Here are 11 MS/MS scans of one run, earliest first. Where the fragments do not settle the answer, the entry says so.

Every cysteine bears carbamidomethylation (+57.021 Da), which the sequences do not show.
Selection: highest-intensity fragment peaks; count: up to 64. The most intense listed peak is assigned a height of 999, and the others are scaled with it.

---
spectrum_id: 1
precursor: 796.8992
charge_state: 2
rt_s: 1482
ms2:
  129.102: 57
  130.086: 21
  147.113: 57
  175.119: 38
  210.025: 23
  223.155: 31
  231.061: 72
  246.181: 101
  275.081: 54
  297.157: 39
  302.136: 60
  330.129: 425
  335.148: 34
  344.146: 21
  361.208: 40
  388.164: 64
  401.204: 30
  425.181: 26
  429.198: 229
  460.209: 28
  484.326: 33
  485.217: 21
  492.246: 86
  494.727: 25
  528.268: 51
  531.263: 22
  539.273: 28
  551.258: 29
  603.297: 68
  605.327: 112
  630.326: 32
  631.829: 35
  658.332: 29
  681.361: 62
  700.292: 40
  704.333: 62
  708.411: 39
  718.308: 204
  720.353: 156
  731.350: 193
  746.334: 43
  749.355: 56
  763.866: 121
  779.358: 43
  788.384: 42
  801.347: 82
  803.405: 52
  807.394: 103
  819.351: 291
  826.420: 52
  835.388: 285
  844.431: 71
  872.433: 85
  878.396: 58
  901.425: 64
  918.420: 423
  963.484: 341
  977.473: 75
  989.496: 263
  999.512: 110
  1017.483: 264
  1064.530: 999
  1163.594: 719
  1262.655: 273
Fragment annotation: y1 +K 147.113, y2 +V 246.181, y3 +D 361.208, y4 +M 492.246, y5 +L 605.327, y6 +D 720.353, y7 +D 835.388, y8 +K 963.484, y9 +T 1064.530, y10 +V 1163.594, y11 +V 1262.655, y11++ 631.829, y12++ +V 681.361, b2 +DD 231.061, b3 +V 330.129, b4 +V 429.198, b5 +V 528.268, b8 +TKD 872.433, y1-H2O 129.102, y1-NH3 130.086, a3 302.136, a4 401.204, internal DDL 344.146
Peptide call: DDVVVTKDDLMDVK picked at isotope +1
Probability correct: 0.99
Explained intensity: 56%; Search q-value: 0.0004

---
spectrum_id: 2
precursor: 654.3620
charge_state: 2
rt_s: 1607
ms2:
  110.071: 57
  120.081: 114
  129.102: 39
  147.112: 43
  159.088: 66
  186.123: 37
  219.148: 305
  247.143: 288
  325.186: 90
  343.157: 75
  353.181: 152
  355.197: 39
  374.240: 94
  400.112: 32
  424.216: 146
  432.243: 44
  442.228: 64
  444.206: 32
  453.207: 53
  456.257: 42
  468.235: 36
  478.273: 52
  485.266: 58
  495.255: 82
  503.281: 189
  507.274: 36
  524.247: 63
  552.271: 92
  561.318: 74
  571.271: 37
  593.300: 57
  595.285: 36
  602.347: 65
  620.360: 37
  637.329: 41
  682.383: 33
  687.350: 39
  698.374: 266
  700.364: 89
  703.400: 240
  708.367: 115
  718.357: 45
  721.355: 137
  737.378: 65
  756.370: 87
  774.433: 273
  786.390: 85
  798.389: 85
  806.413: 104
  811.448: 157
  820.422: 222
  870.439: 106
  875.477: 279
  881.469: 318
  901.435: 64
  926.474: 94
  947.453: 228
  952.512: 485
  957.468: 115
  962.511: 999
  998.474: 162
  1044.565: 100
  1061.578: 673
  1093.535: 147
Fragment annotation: y1 +K 147.112, y5 507.274, y6 +L 620.360, y9 +GGF 881.469, y10 +A 952.512, b4 355.197, b8 687.350, y1-H2O 129.102, y6-H2O 602.347, imm(F) 120.081
Peptide call: APSVAGGFLTSATK picked at isotope +1
Probability correct: 0.35

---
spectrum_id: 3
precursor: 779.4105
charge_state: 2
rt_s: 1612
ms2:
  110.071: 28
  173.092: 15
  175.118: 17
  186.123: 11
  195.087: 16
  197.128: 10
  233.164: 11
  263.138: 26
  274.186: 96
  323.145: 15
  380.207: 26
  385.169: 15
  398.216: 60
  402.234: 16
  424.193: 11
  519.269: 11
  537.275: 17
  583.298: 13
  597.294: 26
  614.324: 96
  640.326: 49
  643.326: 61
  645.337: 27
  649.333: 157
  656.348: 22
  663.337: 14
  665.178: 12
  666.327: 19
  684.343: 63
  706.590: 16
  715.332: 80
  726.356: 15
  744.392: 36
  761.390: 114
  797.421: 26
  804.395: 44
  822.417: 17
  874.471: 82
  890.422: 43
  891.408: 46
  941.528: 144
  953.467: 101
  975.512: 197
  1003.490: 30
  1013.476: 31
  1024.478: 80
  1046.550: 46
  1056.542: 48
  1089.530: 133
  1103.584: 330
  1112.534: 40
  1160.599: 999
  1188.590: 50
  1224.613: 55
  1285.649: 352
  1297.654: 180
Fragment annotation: y6 804.395, y9 +LGD 1089.530, y10 +V 1188.590, y11 +P 1285.649, y11++ 643.326, b2 +TA 173.092, b12 1224.613, y12-NH3++ 684.343
Peptide call: TAVPVLGDAREDWK picked at isotope +1
Probability correct: 0.75

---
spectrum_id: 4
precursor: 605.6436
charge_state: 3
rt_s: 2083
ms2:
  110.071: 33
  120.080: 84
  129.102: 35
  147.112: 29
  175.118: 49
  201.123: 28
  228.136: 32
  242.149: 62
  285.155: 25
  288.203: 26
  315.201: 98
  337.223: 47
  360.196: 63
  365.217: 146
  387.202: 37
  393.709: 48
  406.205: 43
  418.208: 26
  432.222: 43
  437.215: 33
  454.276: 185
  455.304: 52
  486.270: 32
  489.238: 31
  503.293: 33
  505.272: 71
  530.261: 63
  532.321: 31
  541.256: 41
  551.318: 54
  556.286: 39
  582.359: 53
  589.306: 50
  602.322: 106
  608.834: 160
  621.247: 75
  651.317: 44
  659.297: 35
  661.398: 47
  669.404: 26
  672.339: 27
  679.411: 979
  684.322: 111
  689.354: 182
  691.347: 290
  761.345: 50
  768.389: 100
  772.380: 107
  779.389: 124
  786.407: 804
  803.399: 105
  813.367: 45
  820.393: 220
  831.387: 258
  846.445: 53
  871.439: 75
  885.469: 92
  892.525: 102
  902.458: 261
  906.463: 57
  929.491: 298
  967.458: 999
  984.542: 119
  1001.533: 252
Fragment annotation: y1 +R 175.118, y3 +GQ 360.196, y4 +E 489.238, y5 +L 602.322, y6 +S 689.354, y7 +P 786.407, y7++ 393.709, y8 +V 885.469, y9 +V 984.542, y14++ 779.389, b6 621.247, b8 +PI 831.387, y7-H2O 768.389, b8-H2O 813.367, a2 129.102
Peptide call: VGTPEDPIVVPSLEGQR plus a sodium ion in place of a proton (+21.982 Da), site not determined
Probability correct: 0.90

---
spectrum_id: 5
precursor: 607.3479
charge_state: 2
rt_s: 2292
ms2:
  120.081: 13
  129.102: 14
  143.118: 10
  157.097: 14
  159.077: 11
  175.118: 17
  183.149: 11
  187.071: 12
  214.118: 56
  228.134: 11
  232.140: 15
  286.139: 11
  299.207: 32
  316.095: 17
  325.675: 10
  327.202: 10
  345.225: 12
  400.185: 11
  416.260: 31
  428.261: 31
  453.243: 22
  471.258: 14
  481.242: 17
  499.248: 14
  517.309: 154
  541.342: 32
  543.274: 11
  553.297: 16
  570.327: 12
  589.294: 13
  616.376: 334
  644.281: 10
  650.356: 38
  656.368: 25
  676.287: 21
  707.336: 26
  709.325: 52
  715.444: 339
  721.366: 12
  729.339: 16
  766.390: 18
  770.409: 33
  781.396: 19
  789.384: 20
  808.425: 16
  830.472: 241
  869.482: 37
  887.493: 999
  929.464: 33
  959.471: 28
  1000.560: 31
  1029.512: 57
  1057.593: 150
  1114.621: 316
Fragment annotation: -
Peptide call: none found

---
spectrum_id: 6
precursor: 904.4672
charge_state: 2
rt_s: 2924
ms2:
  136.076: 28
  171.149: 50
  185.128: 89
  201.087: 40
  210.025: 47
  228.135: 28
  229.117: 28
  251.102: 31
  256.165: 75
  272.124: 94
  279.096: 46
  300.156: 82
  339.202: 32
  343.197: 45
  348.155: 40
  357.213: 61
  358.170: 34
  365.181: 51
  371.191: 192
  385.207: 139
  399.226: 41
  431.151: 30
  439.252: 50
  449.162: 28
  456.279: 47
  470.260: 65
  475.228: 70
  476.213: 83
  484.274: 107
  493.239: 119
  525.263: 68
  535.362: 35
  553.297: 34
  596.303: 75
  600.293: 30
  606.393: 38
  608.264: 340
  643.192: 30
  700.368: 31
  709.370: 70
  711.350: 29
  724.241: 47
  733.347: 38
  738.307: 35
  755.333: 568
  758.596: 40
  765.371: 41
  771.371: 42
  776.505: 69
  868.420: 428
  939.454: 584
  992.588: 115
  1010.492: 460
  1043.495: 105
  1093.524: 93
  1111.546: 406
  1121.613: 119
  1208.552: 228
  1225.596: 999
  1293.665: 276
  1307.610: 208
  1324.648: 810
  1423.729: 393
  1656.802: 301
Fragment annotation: y2 +W[Dioxidation]K 365.181, y3 +Q 493.239, y4 +D 608.264, y5 +F 755.333, y6 +L 868.420, y7 +A 939.454, y8 +A 1010.492, y9 +T 1111.546, y11 +VN 1324.648, y12 +V 1423.729, b2 +IA 185.128, b3 +A 256.165, b4 +E 385.207, b5 +V 484.274, y2-NH3 348.155, y3-H2O 475.228, y3-NH3 476.213, y5-NH3 738.307, y9-H2O 1093.524, y10-NH3 1208.552, y11-NH3 1307.610, a4 357.213, a5 456.279, internal AE 201.087, internal EV 229.117, internal AAE 272.124, internal AEV 300.156, internal NTAA 358.170, internal AAEV 371.191, internal AEVV 399.226
Peptide call: IAAEVVNTAALFDQW[Dioxidation]K
Probability correct: 0.90
Explained intensity: 66%; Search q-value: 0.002

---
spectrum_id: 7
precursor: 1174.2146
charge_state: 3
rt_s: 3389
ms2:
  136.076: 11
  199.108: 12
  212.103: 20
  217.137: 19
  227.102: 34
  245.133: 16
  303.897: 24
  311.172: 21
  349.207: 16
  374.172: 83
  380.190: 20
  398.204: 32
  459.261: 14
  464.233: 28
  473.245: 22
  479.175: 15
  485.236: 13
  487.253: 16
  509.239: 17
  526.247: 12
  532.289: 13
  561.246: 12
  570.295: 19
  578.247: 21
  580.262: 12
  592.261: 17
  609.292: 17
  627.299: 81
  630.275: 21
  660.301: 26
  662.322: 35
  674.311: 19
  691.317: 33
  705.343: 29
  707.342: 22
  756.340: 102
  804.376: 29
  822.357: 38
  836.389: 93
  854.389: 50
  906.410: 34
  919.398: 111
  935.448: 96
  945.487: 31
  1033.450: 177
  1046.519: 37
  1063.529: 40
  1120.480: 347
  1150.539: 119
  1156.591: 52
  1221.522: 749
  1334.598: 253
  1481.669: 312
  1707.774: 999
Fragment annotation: y3 +TTK 349.207, y4 +D 464.233, y5 +Y 627.299, y6 +E 756.340, y7 +Y 919.398, y8 +N 1033.450, y9 +S 1120.480, y10 +T 1221.522, y11 +I 1334.598, y12 +F 1481.669, y14 +PE 1707.774, y14++ 854.389, b2 +ML 245.133, b4 +LD 473.245, b6 +SF 707.342, b7 +E 836.389, b8 +V 935.448, b9 +Q 1063.529, b10 +S 1150.539, y5-H2O 609.292, a2 217.137, internal TP 199.108, internal PN 212.103, internal PE 227.102, internal PNV 311.172, internal PEF 374.172, internal SPNV 398.204, internal DSFE 479.175, internal PEFI 487.253, imm(Y) 136.076
Peptide call: MLLDSFEVQSPNVSYTPEFITSNYEYDTTK picked at isotope +2
Probability correct: 0.95
Explained intensity: 87%; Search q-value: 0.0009

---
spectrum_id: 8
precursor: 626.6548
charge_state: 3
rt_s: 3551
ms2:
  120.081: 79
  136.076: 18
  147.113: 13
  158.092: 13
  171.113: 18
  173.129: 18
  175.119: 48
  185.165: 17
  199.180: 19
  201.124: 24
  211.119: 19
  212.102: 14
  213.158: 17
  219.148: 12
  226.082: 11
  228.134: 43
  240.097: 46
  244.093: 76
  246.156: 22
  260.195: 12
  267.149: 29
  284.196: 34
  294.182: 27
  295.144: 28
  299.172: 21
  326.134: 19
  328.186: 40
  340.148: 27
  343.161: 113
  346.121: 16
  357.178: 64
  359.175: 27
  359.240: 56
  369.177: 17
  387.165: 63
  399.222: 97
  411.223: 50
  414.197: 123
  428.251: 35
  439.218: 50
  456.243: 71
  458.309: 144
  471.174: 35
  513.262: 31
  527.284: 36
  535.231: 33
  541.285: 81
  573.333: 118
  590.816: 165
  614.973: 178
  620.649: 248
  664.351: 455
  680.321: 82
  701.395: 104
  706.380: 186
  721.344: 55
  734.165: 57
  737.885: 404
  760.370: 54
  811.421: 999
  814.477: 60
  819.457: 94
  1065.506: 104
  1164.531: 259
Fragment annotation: -
Peptide call: not identified

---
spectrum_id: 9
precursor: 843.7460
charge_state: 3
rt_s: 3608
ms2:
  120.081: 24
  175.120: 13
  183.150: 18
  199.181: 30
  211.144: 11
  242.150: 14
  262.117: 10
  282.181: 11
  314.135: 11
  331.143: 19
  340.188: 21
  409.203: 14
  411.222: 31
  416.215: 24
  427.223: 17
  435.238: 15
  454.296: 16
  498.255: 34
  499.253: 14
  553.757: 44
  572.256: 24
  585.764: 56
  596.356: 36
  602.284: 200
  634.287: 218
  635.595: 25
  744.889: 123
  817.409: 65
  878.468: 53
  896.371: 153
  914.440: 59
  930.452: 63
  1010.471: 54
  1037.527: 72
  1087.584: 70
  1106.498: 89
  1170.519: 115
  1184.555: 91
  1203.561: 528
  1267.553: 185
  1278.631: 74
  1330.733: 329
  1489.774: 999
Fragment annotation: y1 +R 175.120, y4 +YSM[Oxidation] 572.256, y10 1170.519, y10++ 585.764, y11 +P 1267.553, y11++ 634.287, b2 +NF 262.117, b10 930.452, y8-CH4SO 896.371, y10-CH4SO++ 553.757, y11-CH4SO 1203.561, y11-CH4SO++ 602.284, imm(F) 120.081
Peptide call: NFGIGGDGVIFALPPIGDTDYSM[Oxidation]R picked at isotope +1
Probability correct: 0.70

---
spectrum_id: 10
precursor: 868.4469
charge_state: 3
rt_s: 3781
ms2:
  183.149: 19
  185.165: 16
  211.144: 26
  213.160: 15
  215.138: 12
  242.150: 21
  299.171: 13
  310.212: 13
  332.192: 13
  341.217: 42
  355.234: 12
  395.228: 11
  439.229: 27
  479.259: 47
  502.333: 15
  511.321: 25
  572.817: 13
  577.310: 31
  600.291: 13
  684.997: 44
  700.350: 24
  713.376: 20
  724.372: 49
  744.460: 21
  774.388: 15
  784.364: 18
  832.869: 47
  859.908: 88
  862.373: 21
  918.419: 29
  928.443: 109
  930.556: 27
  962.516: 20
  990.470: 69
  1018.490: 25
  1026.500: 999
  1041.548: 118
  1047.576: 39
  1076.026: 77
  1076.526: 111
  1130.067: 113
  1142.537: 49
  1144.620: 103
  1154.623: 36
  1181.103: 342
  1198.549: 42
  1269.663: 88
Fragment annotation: y4 502.333, y6 +LE 744.460, y8 +SV 930.556, y16++ 859.908, y17++ +H 928.443, y19++ +PV 1026.500, y20++ +V 1076.026, y22++ +PI 1181.103, a2 215.138, internal PI-CO 183.149, internal IV-CO 185.165, internal PI 211.144, internal IV 213.160, internal PIV 310.212, y20++ iso1 1076.526
Peptide call: LEPIVPVHSSDSGAFDSVLELLTR with a sodium ion in place of a proton (+21.982 Da) (unlocalised)
Probability correct: 0.40

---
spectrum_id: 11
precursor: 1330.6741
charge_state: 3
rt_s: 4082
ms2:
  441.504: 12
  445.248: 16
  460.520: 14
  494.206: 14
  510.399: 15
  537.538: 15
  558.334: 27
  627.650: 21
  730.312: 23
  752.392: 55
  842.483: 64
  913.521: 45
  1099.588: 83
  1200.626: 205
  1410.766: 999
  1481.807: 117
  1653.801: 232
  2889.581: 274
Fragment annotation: y4 445.248, y5 +I 558.334, y8 +ANV 842.483, y9 +A 913.521, y11 +GE 1099.588, y12 +T 1200.626, y14 +PI 1410.766, y15 +A 1481.807, internal LGCY 494.206
Peptide call: IDLGCYIDGFAAVVANTVVVQEGDAPITGEAANVIQAAR picked at isotope +2
Probability correct: 0.50
Lower-ranked matches: IDLGCYIDGFAAVVAN[Deamidated]TVVVQEGDAPITGEAANVIQAAR picked at isotope +1 (confidence 0.10)

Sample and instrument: The biological source of the sample is Polytomella sp. SAG 198.80. Sample conditions: strain: SAG 198.80; material: cells; medium: HBP medium with butyrate (1 gC/L); time: exponential growth phase. The peptides result from digestion with trypsin. For these measurements the instrument was Q Exactive HF.